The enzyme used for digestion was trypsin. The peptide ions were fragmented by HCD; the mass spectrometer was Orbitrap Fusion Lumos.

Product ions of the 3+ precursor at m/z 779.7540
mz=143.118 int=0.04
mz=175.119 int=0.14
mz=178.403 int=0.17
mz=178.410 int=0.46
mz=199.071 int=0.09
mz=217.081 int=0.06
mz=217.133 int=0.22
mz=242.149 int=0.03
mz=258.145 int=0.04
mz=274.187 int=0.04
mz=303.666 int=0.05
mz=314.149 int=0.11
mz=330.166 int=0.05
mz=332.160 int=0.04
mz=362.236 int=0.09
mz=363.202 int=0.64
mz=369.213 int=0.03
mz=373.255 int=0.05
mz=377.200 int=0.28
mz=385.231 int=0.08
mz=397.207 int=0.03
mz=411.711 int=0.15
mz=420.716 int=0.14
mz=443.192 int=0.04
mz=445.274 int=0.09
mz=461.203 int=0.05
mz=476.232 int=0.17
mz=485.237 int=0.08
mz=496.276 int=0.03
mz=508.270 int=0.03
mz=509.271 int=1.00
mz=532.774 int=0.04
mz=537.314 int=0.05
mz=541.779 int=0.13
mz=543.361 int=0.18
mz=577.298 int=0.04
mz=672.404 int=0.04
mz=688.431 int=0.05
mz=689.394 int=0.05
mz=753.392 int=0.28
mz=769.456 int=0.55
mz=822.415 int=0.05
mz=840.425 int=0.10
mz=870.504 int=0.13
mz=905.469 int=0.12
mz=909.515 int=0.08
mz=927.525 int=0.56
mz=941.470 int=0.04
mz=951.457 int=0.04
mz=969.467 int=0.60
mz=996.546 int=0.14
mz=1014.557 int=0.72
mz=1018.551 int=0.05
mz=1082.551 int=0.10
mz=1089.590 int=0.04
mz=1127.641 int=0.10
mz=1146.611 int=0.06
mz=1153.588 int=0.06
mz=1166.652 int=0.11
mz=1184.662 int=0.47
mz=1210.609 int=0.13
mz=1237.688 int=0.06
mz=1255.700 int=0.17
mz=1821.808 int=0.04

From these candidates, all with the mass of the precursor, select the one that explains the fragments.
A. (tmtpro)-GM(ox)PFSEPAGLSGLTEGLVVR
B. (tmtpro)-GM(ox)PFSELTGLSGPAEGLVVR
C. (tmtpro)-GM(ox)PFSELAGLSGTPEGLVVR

C, which is (tmtpro)-GM(ox)PFSELAGLSGTPEGLVVR. Ion matches (b and y): 10 for A, 12 for B and 21 for C.

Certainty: near certain
Assignments:
y(1)	175.119
y(2)	274.187
y(3)	373.255
y(5)	543.361
y(6)	672.404
y(7)	769.456
y(7)^2	385.231
y(8)	870.504
y(9)	927.525
y(10)	1014.557
y(11)	1127.641
y(12)	1184.662
y(13)	1255.700
b(1)	362.236
b(2)	509.271
b(4)	753.392
b(5)	840.425
b(6)	969.467
b(7)	1082.551
b(8)	1153.588
b(9)	1210.609
y(9)-18	909.515
y(10)-18	996.546
y(12)-18	1166.652
y(13)-18	1237.688
b(2)-64	445.274
b(4)-64	689.394
b(5)-18	822.415
b(6)-64	905.469
b(6)-18	951.457
b(7)-64	1018.551
b(8)-64	1089.590
b(9)-64	1146.611
a(6)	941.470
int SE-18	199.071
int SE	217.081
int LAG	242.149
int GLS	258.145
int PFS-18	314.149
int SEL	330.166
int PFS	332.160
int PEGL	397.207
int PFSE	461.203
int PEGLV	496.276